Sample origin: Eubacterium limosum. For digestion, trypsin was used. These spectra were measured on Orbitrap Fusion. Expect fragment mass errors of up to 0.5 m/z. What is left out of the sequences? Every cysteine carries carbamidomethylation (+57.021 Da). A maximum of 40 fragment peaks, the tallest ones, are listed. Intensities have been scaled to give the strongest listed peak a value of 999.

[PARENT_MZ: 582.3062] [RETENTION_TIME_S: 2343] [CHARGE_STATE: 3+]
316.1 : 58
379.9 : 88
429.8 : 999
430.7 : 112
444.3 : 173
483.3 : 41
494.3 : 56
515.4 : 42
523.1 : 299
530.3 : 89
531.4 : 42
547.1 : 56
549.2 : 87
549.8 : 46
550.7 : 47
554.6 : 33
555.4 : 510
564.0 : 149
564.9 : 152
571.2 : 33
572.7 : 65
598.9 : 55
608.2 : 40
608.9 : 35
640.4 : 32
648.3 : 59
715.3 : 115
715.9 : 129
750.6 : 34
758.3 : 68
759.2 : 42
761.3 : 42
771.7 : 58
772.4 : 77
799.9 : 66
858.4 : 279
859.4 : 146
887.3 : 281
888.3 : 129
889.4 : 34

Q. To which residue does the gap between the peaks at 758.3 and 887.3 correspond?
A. Subtraction gives 129.0, which matches the residue mass of glutamate (E) (129.0).

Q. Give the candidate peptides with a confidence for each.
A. SDILTDIEPLVCEIK
Reliability: confident, 99%

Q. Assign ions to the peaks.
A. 316.1 = b3 | 379.9 = b7++ | 429.8 = y7++ | 444.3 = b8++ | 494.3 = y8++ | 530.3 = b5 | 531.4 = b5 iso1 | 549.2 = y4 | 550.7 = y9++ | 598.9 = b11++ | 608.2 = y10++ | 648.3 = y5 | 715.3 = y12++ | 758.3 = b7 | 759.2 = b7 iso1 | 761.3 = y6 | 799.9 = b14++ | 858.4 = y7 | 859.4 = y7 iso1 | 887.3 = b8 | 888.3 = b8 iso1

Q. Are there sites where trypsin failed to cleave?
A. Missed sites: 0.

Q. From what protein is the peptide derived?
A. [FeFe] hydrogenase H-cluster maturation GTPase HydF (hydF, A0ABT5UMN8), residues 127 to 141; it is shared, with other genes numbering 1.

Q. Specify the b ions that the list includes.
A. b3, b5, b7, b8, b11 and b14.